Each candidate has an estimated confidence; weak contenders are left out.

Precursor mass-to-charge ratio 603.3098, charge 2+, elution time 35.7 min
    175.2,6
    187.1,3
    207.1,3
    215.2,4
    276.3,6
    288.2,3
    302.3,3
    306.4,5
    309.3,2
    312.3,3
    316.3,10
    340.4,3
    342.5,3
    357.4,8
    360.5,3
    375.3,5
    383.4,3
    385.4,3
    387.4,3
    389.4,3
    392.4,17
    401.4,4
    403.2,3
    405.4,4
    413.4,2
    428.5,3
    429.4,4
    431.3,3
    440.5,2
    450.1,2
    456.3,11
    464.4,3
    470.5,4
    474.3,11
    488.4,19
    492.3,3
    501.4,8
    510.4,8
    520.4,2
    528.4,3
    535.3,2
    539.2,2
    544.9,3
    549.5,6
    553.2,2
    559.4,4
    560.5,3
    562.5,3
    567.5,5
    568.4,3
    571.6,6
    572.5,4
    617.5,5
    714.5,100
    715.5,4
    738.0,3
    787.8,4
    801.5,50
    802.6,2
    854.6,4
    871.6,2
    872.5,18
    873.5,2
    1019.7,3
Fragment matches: {"y7": 714.5, "y8": 801.5, "y9": 872.5, "y8-H2O^2": 392.4, "b5-H2O": 474.3, "b3-H2O": 316.3, "y10-H2O^2": 501.4, "y6": 617.5, "a3": 306.4, "y7 isotope": 715.5, "b4": 405.4, "y10": 1019.7, "b5": 492.3, "a5": 464.4, "b4-H2O": 387.4, "b2": 187.1, "y9 isotope": 873.5, "y5": 520.4, "b9": 871.6, "y8 isotope": 802.6}
Potential peptides: {"VSFASPPNATSK": "99%"}
Modified residues: none; Calculated monoisotopic mass: 1204.6088 Da; Precursor error: -3.1 ppm; Explained intensity: 58%; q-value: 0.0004; Protein: Secretory 16, isoform I (Sec16, X2JEM2); Neutral mass: 1204.605 Da

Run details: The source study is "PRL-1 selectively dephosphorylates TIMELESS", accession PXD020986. The sample was obtained from Drosophila melanogaster. Experimental condition: strain: S2; material: cells, immunoprecipitated gel band. Peptides were generated by digestion with trypsin. Instrument: LTQ Orbitrap Elite; fragmentation: CID. Expect fragment mass errors of up to 0.5 m/z.